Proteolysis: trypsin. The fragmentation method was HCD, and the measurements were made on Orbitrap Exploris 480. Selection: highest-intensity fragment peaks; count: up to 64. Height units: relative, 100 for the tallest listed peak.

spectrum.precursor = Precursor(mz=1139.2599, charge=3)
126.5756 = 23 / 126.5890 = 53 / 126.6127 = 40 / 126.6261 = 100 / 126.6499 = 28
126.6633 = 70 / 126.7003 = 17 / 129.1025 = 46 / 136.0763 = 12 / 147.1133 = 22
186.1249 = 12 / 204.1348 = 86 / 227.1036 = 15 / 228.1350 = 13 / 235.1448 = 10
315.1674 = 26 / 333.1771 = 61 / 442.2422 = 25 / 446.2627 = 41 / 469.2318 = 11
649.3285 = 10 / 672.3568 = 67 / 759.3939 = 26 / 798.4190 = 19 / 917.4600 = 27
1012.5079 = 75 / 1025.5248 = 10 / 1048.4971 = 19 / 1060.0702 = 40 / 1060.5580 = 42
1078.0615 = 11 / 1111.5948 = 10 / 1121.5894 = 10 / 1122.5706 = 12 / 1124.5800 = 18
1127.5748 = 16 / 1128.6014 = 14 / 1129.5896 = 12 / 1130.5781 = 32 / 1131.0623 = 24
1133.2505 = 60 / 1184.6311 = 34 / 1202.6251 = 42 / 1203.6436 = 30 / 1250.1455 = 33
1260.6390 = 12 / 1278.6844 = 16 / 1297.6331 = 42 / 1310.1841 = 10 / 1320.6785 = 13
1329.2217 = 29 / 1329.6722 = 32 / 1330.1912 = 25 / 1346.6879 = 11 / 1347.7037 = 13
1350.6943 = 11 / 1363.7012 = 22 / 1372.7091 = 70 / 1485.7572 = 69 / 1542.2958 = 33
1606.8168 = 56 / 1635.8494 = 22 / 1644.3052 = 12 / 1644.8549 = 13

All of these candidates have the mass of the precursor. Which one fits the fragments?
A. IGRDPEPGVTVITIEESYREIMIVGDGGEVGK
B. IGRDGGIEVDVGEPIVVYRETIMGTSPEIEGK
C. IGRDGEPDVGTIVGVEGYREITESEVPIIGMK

B
A count of matched b and y ions gives 5 for A, 24 for B and 4 for C.

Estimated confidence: very strong
Assigned peaks: 129.1025 -> y1-H2O | 136.0763 -> immonium Y | 147.1133 -> y1 | 186.1249 -> y2-H2O | 204.1348 -> y2 | 227.1036 -> EP internal | 228.1350 -> GGI internal | 315.1674 -> y3-H2O | 333.1771 -> y3 | 442.2422 -> b4 | 446.2627 -> y4 | 469.2318 -> PEIE internal | 649.3285 -> b13^2+ | 672.3568 -> y6 | 759.3939 -> y7 | 798.4190 -> b8 | 917.4600 -> y9 | 1012.5079 -> b10 | 1048.4971 -> y10 | 1060.0702 -> y19^2+ | 1111.5948 -> b11 | 1124.5800 -> y20^2+ | 1133.2505 -> p-H2O^3+ | 1184.6311 -> b22^2+ | 1202.6251 -> y22^2+ | 1250.1455 -> b23^2+ | 1278.6844 -> b24^2+ | 1297.6331 -> b13 | 1320.6785 -> b25-NH3^2+ | 1363.7012 -> b26-H2O^2+ | 1372.7091 -> b26^2+ | 1485.7572 -> b28^2+ | 1542.2958 -> b29^2+ | 1606.8168 -> b16